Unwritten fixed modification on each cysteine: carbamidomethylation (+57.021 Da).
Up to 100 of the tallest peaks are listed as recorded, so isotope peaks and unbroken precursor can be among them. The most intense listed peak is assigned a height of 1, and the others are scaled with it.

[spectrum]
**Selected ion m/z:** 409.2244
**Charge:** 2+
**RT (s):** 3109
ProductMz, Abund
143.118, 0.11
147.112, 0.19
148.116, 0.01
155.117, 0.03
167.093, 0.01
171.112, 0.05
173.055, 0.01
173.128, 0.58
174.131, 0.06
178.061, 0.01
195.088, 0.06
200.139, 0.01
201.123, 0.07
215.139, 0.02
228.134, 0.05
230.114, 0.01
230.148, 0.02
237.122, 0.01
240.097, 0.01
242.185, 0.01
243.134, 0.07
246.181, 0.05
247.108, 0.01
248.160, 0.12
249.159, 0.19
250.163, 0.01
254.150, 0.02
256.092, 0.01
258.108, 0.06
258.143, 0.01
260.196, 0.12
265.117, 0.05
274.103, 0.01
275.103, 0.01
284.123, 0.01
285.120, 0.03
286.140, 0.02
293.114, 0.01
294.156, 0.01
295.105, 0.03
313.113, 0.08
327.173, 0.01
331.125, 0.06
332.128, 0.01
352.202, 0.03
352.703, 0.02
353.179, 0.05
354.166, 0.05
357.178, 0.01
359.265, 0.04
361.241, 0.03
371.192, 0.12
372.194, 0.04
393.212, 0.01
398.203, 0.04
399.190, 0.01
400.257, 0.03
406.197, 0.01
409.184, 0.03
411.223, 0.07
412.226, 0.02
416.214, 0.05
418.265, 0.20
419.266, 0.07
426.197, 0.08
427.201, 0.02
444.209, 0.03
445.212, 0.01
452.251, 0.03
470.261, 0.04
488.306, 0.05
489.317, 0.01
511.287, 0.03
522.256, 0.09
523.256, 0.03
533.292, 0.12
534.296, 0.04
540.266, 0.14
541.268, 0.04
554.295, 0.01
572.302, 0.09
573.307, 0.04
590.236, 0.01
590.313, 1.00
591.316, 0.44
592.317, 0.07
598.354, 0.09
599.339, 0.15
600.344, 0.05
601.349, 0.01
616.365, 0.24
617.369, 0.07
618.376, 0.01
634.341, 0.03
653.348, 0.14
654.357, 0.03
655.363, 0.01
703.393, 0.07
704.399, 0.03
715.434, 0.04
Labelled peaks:
590.313 → y6
591.316 → y6 iso1
418.265 → y4
147.112 → y1
533.292 → y5
260.196 → y2
572.302 → y6-H2O
592.317 → y6 iso2
703.393 → y7
201.123 → y4-NH3²⁺
419.266 → y4 iso1
331.125 → int GDGT
228.134 → b3
534.296 → y5 iso1
573.307 → y6-H2O iso1
704.399 → y7 iso1
400.257 → y4-H2O
352.202 → y7²⁺
361.241 → y3
352.703 → y7²⁺ iso1
286.140 → int LGD
200.139 → a3
274.103 → int DGT
148.116 → y1 iso1
242.185 → y2-H2O
258.143 → y5-H2O²⁺
332.128 → int GDGT iso1
256.092 → int DGT-H2O
Match: GGLGDGTLK (very high, 99%)
Modifications: none; Elemental formula: C34H60N10O13; Calculated monoisotopic mass: 816.4341 Da; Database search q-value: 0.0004; Source protein: Tryptophan--tRNA ligase (B9G79_15805, A0A1Z3NBT5); Position in protein: 265-273
Likely co-fragmented peptide: TVQELVK, 2+, precursor 408.75. Ions: y2 246.181, y3 359.265, y4 488.306, y5 616.365, y6 715.434

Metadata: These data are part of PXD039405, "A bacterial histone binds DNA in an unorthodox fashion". The sample: organism: Bdellovibrio bacteriovorus; material: cells; extract: whole cell extract; method: Q Exactive, HCD, 120 min gradient. Proteolysis was carried out with trypsin. Precursors were fragmented using HCD.